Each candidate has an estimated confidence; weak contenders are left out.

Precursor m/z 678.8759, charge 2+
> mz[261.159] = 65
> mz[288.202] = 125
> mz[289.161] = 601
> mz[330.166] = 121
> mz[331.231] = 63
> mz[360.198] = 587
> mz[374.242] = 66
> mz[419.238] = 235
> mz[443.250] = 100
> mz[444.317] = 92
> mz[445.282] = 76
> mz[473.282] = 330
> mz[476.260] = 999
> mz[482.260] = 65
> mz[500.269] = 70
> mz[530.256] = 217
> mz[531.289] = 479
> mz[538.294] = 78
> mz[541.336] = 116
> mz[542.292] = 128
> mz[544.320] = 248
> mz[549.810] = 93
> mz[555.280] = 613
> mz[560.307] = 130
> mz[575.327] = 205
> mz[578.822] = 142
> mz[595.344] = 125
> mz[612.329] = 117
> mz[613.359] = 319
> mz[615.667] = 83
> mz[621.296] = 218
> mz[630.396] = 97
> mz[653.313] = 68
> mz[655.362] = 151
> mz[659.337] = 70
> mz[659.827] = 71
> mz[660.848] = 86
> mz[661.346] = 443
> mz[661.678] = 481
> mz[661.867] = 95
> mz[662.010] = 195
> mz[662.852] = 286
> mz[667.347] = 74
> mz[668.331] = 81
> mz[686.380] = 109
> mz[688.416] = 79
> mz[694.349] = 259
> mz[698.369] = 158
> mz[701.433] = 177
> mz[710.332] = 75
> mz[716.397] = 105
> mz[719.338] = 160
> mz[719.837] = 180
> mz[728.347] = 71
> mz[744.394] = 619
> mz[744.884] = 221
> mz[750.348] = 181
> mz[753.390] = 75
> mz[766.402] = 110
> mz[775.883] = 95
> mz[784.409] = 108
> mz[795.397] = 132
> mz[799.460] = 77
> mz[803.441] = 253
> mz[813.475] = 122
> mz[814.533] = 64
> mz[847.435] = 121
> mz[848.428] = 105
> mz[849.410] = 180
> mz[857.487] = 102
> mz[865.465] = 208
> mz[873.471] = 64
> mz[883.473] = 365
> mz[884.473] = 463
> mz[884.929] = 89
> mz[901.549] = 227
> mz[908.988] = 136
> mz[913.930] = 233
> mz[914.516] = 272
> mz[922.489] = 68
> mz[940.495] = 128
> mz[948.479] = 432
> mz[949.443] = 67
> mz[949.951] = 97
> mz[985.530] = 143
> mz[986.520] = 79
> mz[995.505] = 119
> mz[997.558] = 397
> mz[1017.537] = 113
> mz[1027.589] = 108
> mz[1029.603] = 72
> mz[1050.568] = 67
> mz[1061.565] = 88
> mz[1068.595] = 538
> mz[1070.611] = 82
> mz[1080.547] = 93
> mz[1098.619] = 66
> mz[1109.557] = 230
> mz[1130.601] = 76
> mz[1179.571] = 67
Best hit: SLELGIAQ[Deamidated]AIAGGR [fairly high, 95%]
Mods: deamidation on Q8
Chemical formula: C58H101N17O20
Calculated monoisotopic mass: 1355.7409 Da
Matched intensity: 29%
Bonds covered: 9 of 13
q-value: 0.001
Order not fixed by the main ion series: S1-L2, A7-Q8, G12-R14
Peaks accounted for:
289.161: y3
360.198: y4
473.282: y5
544.320: y6
744.394: y8
857.487: y9
914.516: y10
1027.589: y11
578.822: y12^2
330.166: b3
443.250: b4
500.269: b5
613.359: b6
884.473: b9
997.558: b10
1068.595: b11
482.260: b5-H2O
595.344: b6-H2O
1050.568: b11-H2O

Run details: Protein cleavage by trypsin. Mass spectrometer: LTQ Orbitrap Velos. Fragmentation method: CID.